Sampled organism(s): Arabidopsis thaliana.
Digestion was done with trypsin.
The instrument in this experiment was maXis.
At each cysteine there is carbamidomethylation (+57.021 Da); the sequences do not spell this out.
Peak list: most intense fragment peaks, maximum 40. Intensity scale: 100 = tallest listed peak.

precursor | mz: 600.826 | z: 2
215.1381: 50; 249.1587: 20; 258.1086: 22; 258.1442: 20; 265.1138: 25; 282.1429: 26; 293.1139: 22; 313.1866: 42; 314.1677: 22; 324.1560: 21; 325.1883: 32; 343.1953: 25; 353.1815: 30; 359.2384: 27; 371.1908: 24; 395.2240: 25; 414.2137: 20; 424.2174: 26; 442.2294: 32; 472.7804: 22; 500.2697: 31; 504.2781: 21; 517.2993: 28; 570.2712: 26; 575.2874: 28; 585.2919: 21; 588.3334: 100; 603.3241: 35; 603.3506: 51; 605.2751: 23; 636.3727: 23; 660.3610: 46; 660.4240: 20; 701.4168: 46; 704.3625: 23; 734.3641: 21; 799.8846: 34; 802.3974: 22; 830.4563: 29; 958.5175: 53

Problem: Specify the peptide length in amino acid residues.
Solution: 11 residues long.

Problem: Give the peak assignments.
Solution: 517.30 (y4+); 588.33 (y5+); 701.42 (y6+); 830.46 (y7+); 958.52 (y9+); 371.19 (b4+); 258.14 (y2-H2O+); 500.27 (y4-NH3+); 282.14 (b3-H2O+); 353.18 (b4-H2O+); 215.14 (a2+); 343.20 (a4+); 258.11 (internal-GAE); 313.19 (internal-IAQ); 314.17 (internal-AEI); 442.23 (internal-EIAQ)

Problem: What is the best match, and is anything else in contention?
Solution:
* ELGAEIAQLEK (prob. 0.99)

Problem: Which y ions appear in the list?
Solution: y4, y5, y6, y7 and y9.

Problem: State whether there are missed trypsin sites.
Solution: None were missed.

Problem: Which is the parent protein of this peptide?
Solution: At5g13560 (At5g13560, Q8GY46), residues 350 to 360 (other genes whose proteins hold it: 3).

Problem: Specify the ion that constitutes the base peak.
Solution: m/z 588.3334 represents y5+, namely the last 5 residues (AQLEK), charge 1+.